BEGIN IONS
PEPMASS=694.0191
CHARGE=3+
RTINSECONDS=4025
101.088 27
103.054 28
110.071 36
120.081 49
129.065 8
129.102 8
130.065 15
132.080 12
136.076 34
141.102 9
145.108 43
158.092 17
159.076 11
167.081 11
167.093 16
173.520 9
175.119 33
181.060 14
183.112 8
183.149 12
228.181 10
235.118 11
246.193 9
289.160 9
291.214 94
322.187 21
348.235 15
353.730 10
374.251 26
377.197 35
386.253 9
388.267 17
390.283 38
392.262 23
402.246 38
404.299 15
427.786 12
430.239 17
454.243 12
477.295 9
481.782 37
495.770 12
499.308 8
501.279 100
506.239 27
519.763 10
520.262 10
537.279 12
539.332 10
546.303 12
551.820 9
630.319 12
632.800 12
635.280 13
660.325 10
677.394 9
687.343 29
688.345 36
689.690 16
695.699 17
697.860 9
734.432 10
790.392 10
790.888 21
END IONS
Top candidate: (itraq4)-LQDE(cam)IQNMK(itraq4)EEMAR
Probability: 75%
Precursor neutral mass: 2079.035 Da
What each peak is: 175.119 -> y1 +R; 377.197 -> y3 +MA; 506.239 -> y4 +E; 635.280 -> y5 +E; 454.243 -> y6++ +K(itraq4); 519.763 -> y7++ +M; 790.392 -> y11++; 386.253 -> b2 +(itraq4)-LQ; 501.279 -> b3 +D; 687.343 -> b4 +E(cam); 158.092 -> y1-NH3; 688.345 -> precursor-NH3+++; 145.108 -> cleaved tag; 520.262 -> y7++ iso1

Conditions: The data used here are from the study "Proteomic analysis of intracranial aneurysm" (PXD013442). The sample was taken from Homo sapiens. Recorded for this sample: material: brain vessel tissue; groups in itraq mix: control and three intracranial aneurysm subgroups (pooled). Digested with trypsin. Tandem mass spectra were obtained on LTQ Orbitrap by means of HCD fragmentation.